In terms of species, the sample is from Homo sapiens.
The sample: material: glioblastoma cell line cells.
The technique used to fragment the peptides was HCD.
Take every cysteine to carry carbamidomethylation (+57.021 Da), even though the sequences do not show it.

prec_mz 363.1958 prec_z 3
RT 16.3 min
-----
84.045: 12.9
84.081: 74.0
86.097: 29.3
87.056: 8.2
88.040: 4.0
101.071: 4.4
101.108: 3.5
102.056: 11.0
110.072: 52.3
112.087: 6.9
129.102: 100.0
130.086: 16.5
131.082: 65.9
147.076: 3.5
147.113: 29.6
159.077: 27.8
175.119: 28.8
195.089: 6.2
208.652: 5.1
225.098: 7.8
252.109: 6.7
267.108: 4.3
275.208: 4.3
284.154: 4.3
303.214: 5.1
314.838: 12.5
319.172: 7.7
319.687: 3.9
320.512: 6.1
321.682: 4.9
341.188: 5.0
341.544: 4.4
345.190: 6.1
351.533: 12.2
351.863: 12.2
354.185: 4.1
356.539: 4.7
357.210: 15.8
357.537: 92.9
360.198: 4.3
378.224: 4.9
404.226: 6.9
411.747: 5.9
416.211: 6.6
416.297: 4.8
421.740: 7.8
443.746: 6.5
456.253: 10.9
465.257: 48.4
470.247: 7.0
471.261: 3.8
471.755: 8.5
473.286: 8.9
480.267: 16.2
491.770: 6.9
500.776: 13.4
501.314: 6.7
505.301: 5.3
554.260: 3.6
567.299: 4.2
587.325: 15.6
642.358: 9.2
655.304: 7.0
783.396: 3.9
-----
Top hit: SASSLHETKK (very high)
Theoretical neutral mass: 1086.5669 Da
Error: -1.3 ppm
Explained intensity: 57%
Bonds covered: 8 of 9
Protein: Trafficking protein particle complex subunit 8 (TRAPPC8, Q9Y2L5)
Measured neutral mass: 1086.566 Da
Residues the ladder does not order: E7-T8
Peaks accounted for:
-----
84.045: 12.9 = immonium E-18
84.081: 74.0 = immonium K-17
86.097: 29.3 = immonium L/I
87.056: 8.2 = none
88.040: 4.0 = none
101.071: 4.4 = none
101.108: 3.5 = immonium K
102.056: 11.0 = immonium E
110.072: 52.3 = immonium H
112.087: 6.9 = none
129.102: 100.0 = y1-18
130.086: 16.5 = y1-17
131.082: 65.9 = a2
147.076: 3.5 = none
147.113: 29.6 = y1
159.077: 27.8 = b2
175.119: 28.8 = none
195.089: 6.2 = none
208.652: 5.1 = none
225.098: 7.8 = none
252.109: 6.7 = none
267.108: 4.3 = none
275.208: 4.3 = y2
284.154: 4.3 = none
303.214: 5.1 = none
314.838: 12.5 = none
319.172: 7.7 = none
319.687: 3.9 = none
320.512: 6.1 = none
321.682: 4.9 = y5(2+)
341.188: 5.0 = none
341.544: 4.4 = none
345.190: 6.1 = none
351.533: 12.2 = none
351.863: 12.2 = none
354.185: 4.1 = none
356.539: 4.7 = none
357.210: 15.8 = none
357.537: 92.9 = none
360.198: 4.3 = none
378.224: 4.9 = y6(2+)
404.226: 6.9 = none
411.747: 5.9 = none
416.211: 6.6 = none
416.297: 4.8 = none
421.740: 7.8 = y7(2+)
443.746: 6.5 = none
456.253: 10.9 = y8-18(2+)
465.257: 48.4 = y8(2+)
470.247: 7.0 = none
471.261: 3.8 = none
471.755: 8.5 = none
473.286: 8.9 = none
480.267: 16.2 = none
491.770: 6.9 = y9-18(2+)
500.776: 13.4 = y9(2+)
501.314: 6.7 = none
505.301: 5.3 = y4
554.260: 3.6 = none
567.299: 4.2 = none
587.325: 15.6 = none
642.358: 9.2 = y5
655.304: 7.0 = none
783.396: 3.9 = none
-----